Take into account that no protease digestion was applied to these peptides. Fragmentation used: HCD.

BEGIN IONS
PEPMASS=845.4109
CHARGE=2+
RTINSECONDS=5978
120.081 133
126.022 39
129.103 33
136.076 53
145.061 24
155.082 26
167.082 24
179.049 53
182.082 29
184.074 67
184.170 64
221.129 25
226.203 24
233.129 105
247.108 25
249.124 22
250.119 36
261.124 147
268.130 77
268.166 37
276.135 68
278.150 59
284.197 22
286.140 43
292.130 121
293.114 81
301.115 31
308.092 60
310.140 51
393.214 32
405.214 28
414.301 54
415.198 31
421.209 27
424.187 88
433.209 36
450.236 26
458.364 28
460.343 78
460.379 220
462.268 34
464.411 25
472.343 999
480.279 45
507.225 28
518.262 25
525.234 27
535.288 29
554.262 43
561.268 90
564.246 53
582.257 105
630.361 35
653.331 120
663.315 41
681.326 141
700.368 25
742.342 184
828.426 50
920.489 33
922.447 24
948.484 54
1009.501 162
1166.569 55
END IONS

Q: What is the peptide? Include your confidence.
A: PYYTGVPGLPSTFQY - 0.99

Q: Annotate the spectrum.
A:
120.081  immonium F
136.076  immonium Y
182.082  y1
233.129  a2
261.124  b2
268.130  int PST-H2O
268.166  int PGL
286.140  int PST
292.130  y2-H2O
293.114  y2-NH3
310.140  y2
421.209  int YTGV
424.187  b3
433.209  int PSTF
507.225  b4-H2O
525.234  b4
554.262  a5
561.268  int PSTFQ
564.246  b5-H2O
582.257  b5
653.331  a6
663.315  b6-H2O
681.326  b6
742.342  y6
920.489  a9
948.484  b9
1009.501  y9

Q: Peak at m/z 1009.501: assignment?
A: The ion observed at m/z 1009.501 is y9. It represents the last 9 residues (PGLPSTFQY), charge 1+.

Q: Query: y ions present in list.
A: y1, y2, y6 and y9.

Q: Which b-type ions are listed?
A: b2, b3, b4, b5, b6 and b9.

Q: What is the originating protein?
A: Ubiquitin-associated protein 2-like (Ubap2l, Q80X50), residues 932 to 946 (shared; other genes: 1).